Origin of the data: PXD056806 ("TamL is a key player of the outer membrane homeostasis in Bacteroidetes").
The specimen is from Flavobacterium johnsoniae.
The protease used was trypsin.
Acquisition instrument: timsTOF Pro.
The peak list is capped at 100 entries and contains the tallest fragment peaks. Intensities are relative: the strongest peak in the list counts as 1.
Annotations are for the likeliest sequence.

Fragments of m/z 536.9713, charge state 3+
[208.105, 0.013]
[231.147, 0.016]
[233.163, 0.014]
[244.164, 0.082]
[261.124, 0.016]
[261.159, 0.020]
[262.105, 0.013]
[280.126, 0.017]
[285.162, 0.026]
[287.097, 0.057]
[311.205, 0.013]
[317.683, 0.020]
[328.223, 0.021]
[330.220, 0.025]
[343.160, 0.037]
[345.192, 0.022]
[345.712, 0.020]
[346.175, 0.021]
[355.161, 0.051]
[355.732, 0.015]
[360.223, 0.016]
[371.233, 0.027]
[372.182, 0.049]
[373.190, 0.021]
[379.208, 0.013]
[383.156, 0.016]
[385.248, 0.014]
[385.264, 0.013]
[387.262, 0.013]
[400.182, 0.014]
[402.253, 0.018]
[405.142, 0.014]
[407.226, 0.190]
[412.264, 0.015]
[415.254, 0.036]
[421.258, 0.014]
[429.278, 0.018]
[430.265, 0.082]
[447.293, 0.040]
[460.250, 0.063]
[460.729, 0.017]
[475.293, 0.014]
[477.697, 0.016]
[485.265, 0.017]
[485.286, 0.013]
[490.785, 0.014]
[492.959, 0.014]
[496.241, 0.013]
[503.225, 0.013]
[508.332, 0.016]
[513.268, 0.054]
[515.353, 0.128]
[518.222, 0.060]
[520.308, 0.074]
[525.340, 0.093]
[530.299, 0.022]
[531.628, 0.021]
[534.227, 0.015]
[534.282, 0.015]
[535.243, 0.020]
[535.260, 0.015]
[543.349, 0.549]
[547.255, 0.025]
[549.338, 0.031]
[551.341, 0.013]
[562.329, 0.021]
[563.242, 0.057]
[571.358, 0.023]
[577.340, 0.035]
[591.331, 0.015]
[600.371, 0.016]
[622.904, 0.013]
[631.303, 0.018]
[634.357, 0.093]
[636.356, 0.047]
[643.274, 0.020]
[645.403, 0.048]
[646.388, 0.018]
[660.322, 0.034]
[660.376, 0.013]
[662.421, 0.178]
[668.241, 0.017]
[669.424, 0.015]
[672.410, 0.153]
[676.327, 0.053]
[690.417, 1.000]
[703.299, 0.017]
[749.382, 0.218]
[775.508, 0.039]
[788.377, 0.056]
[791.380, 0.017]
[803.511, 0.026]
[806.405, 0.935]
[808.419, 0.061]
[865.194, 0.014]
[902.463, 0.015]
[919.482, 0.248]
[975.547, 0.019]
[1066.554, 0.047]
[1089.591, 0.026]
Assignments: IF-CO internal at 233.16, y2 at 244.16, YP internal at 261.12, IF internal at 261.16, GDN internal at 287.10, y5++ at 317.68, TLI internal at 328.22, DNI internal at 343.16, b6++ at 345.71, LGDN internal at 400.18, b7++ at 402.25, y3 at 407.23, STLI internal at 415.25, b4 at 430.27, y8++ at 460.25, TLIF internal at 475.29, a5 at 515.35, y4 at 520.31, b5-H2O at 525.34, b5 at 543.35, y5 at 634.36, a6 at 662.42, b6-H2O at 672.41, b6 at 690.42, y6 at 749.38, a7 at 775.51, b7 at 803.51, y7 at 806.41, y8-NH3 at 902.46, y8 at 919.48, b9 at 975.55, y9 at 1066.55, b10 at 1089.59
Sequence: KSTLIFLGDNIYPK
Probability: 50%
Runners-up: KSTLLFLGDNIYPK (50%)